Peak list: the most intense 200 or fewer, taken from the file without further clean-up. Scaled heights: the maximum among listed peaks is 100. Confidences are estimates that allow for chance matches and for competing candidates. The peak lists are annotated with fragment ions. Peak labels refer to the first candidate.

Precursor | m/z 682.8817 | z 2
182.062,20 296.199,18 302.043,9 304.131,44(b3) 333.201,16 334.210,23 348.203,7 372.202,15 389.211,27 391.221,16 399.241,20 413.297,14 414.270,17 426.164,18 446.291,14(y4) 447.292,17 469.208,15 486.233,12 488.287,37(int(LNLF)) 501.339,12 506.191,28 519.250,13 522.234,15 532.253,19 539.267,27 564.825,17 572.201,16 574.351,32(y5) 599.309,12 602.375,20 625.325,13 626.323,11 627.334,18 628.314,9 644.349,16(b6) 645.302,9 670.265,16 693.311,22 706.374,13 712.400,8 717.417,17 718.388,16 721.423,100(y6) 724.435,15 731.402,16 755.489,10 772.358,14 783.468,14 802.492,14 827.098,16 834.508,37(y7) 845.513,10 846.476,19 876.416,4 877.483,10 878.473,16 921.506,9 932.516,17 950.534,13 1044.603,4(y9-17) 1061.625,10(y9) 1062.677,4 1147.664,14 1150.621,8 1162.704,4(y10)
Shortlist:
* MATLNLFQIVSK, probability 99%
Mods: none; Theoretical neutral mass: 1363.7534 Da; Error: -3.3 ppm; Share of listed intensity explained: 27%; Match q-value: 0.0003; Protein: Coiled-coil domain-containing protein 42 (Ccdc42, Q5SV66); Observed mass: 1363.749 Da

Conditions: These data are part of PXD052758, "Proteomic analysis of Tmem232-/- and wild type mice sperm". Organism(s): Mus musculus. Experimental condition: material: sperm from caudal epididymis; time: 8 weeks old; multiplexed genotypes: Tmem232 knockout and wild type. The digestion used trypsin. Tandem mass spectra were obtained on timsTOF Pro. Fragment peaks have been charge-reduced to 1+ wherever their charge could be determined.